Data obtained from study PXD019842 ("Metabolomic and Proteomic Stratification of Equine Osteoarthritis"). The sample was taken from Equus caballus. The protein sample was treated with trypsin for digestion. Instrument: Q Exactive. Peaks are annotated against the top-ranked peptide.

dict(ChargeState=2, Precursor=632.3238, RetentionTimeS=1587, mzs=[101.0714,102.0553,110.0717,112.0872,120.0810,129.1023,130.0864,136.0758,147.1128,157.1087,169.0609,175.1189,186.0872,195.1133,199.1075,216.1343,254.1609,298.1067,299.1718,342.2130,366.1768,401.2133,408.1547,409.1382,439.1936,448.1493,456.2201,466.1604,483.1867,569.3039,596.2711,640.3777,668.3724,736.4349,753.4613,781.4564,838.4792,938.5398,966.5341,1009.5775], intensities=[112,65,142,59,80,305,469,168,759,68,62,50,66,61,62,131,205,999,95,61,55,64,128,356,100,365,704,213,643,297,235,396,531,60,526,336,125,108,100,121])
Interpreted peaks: 147.1128 = y1 +K, 298.1067 = y2 +C(triox), 483.1867 = y4 +GQ, 596.2711 = y5 +I, 254.1609 = b2 +RP, 456.2201 = b4 +SD, 569.3039 = b5 +I, 668.3724 = b6 +V, 781.4564 = b7 +I, 838.4792 = b8 +G, 966.5341 = b9 +Q, 129.1023 = y1-H2O, 130.0864 = y1-NH3, 408.1547 = y3-H2O, 409.1382 = y3-NH3, 466.1604 = y4-NH3, 439.1936 = b4-NH3, 640.3777 = a6, 753.4613 = a7, 938.5398 = a9, 186.0872 = int(GQ), 299.1718 = int(IGQ), 101.0714 = imm Q, 112.0872 = imm R-NH3
Match: RPSDIVIGQC(triox)K, probability 90%
Modifications: trioxidation on C10
Formula: C51H90N16O19S
Precursor error: +3.3 ppm
Protein's organism: Equus caballus